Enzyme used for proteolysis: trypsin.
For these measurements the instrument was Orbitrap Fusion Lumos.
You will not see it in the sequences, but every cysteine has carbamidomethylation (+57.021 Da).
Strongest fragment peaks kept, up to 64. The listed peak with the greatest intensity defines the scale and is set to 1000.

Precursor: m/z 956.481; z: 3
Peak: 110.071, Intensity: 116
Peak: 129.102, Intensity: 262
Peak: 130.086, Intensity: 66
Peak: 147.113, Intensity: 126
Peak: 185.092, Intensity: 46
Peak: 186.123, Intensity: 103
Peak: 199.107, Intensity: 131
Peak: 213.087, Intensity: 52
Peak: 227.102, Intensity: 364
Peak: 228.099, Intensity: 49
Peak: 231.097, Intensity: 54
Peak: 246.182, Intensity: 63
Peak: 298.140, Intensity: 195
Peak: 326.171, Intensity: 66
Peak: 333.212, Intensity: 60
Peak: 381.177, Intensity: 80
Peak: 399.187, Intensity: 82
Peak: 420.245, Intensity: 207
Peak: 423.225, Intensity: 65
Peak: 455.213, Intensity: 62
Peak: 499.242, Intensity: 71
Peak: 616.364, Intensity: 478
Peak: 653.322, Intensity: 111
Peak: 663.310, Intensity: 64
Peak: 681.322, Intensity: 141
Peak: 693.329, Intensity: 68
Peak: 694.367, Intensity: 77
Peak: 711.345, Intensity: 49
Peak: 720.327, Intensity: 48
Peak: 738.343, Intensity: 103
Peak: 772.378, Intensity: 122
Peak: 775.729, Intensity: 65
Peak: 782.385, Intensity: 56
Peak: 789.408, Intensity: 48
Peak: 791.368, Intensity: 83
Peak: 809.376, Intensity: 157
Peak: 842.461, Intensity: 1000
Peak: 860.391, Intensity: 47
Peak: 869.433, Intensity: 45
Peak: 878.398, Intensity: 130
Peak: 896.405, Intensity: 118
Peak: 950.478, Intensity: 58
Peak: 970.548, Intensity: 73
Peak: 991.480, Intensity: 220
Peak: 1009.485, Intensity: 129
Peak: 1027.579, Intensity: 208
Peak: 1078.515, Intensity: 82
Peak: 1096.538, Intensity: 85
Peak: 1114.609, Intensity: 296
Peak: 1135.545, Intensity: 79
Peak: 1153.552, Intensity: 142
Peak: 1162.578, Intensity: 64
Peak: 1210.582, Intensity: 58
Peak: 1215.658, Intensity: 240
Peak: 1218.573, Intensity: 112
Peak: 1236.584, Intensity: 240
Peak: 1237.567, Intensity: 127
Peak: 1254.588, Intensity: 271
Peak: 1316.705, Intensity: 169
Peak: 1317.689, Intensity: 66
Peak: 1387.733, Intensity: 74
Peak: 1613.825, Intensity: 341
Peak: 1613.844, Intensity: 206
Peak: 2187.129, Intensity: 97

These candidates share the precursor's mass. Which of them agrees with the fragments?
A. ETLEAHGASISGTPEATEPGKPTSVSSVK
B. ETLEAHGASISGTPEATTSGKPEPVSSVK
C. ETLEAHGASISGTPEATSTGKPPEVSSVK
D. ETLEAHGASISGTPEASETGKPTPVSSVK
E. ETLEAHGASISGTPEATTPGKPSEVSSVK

B
b and y ions matched in the spectrum: 20 for A, 25 for B, 23 for C, 20 for D and 21 for E.

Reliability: secure
Interpreted peaks: 110.071 (H immonium), 129.102 (y1-H2O), 130.086 (y1-NH3), 147.113 (y1), 186.123 (int GK), 199.107 (int TP), 213.087 (b2-H2O), 227.102 (int PE), 231.097 (b2), 246.182 (y2), 298.140 (int PEA), 326.171 (b3-H2O), 333.212 (y3), 399.187 (int TPEA), 420.245 (y4), 423.225 (int PEPV), 455.213 (b4-H2O), 616.364 (y6), 653.322 (a6), 663.310 (b6-H2O), 681.322 (b6), 694.367 (y14²⁺), 720.327 (b7-H2O), 738.343 (b7), 791.368 (b8-H2O), 809.376 (b8), 842.461 (y8), 878.398 (b9-H2O), 896.405 (b9), 950.478 (parent-H2O³⁺), 970.548 (y9), 991.480 (b10-H2O), 1009.485 (b10), 1027.579 (y10), 1078.515 (b11-H2O), 1096.538 (b11), 1114.609 (y11), 1135.545 (b12-H2O), 1153.552 (b12), 1162.578 (y24²⁺), 1215.658 (y12), 1236.584 (b13-H2O), 1254.588 (b13), 1316.705 (y13), 1387.733 (y14), 1613.844 (y16), 2187.129 (y23)